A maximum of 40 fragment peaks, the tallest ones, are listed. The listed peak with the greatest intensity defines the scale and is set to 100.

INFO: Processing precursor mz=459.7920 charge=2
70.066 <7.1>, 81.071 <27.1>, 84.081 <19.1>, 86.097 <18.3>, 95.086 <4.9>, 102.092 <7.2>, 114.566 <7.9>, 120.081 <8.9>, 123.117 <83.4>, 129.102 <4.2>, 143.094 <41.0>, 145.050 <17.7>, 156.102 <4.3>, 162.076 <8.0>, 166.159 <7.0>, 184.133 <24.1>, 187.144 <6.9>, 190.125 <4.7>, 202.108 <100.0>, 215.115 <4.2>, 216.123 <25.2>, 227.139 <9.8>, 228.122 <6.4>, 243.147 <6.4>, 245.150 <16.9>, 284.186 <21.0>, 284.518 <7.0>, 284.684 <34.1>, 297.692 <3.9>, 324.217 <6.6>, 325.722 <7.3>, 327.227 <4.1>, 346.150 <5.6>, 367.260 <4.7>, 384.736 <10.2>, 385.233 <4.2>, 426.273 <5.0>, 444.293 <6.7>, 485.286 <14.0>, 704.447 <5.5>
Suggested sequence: ITFLGVIR
Match confidence: 0.90
PTMs: none
Formula: C44H75N11O10
Calculated mass: 917.5698 Da
Intensity explained: 8%
Bond coverage: 2 of 7
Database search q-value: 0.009
Protein match: Soluble NSF Attachment Protein (SNAP) Receptor (SNARE), Vesicle-associated membrane protein (SNR6, D8LQ56)
Position in protein: 5-12
Precursor neutral mass: 917.569 Da
Explained peaks:
70.066 <7.1> none, 81.071 <27.1> none, 84.081 <19.1> none, 86.097 <18.3> imm. L/I, 95.086 <4.9> none, 102.092 <7.2> none, 114.566 <7.9> none, 120.081 <8.9> imm. F, 123.117 <83.4> none, 129.102 <4.2> none, 143.094 <41.0> none, 145.050 <17.7> none, 156.102 <4.3> none, 162.076 <8.0> none, 166.159 <7.0> none, 184.133 <24.1> none, 187.144 <6.9> a2, 190.125 <4.7> none, 202.108 <100.0> none, 215.115 <4.2> none, 216.123 <25.2> none, 227.139 <9.8> none, 228.122 <6.4> none, 243.147 <6.4> none, 245.150 <16.9> none, 284.186 <21.0> none, 284.518 <7.0> none, 284.684 <34.1> none, 297.692 <3.9> none, 324.217 <6.6> none, 325.722 <7.3> none, 327.227 <4.1> none, 346.150 <5.6> none, 367.260 <4.7> none, 384.736 <10.2> none, 385.233 <4.2> none, 426.273 <5.0> none, 444.293 <6.7> y4, 485.286 <14.0> none, 704.447 <5.5> y6

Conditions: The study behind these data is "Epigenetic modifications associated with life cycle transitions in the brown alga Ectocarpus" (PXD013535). The analysed material came from Ectocarpus siliculosus. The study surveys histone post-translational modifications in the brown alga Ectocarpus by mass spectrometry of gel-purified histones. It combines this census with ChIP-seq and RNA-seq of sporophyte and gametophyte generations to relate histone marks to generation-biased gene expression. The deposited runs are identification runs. Sample details: strain: Ec32; material: histones from isolated nuclei; extract: acid-extracted histones, SDS-PAGE gel band, protease digest. Digestion: trypsin. These are HCD spectra acquired on Q Exactive HF-X.